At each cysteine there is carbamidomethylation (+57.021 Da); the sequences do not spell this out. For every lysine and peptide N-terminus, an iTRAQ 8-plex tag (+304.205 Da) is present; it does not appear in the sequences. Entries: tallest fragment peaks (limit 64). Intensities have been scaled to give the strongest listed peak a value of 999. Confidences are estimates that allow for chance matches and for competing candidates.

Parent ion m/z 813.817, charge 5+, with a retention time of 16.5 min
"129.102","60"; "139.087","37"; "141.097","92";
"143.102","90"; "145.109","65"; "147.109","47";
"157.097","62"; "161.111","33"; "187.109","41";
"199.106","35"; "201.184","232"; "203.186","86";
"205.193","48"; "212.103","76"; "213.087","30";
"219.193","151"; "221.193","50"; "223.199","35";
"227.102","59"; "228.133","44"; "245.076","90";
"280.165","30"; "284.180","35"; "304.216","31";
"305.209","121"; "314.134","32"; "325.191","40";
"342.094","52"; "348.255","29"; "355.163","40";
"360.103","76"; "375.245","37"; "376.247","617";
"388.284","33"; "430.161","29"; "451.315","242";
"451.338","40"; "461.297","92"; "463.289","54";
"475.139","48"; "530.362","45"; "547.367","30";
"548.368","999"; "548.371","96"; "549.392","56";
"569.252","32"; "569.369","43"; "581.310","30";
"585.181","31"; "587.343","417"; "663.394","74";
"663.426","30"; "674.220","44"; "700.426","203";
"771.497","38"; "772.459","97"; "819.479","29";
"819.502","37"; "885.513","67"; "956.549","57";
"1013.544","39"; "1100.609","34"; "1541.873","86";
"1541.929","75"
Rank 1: APNLANAGPKPESSSVAQDDEDVDETGVDPK
Est. probability: 0.90
Modifications: only the fixed ones; Monoisotopic mass: 4064.0590 Da; Intensity explained: 38%; Bond coverage: 10 of 30; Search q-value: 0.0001
Fragment ions: y1 451.32; y2 548.37; y3 663.39; y5 819.48; b1 376.25; b3 587.34; b4 700.43; b6 885.51; b7 956.55; b17^2+ 1100.61; y2-18 530.36; a1 348.26; PES internal 314.13; DDE-18 internal 342.09; DDE internal 360.10; cleaved tag 305.21

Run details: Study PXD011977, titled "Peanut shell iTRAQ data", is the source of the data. Species: Arachis hypogaea. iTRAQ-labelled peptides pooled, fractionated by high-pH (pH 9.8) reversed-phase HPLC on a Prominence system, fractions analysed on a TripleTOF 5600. The sample: run type: fraction series; material: shell; extract: high-pH reversed-phase peptide fraction; itraq channels: mixed treatment conditions. Digestion of the proteins employed trypsin. Spectra were acquired on TripleTOF 5600.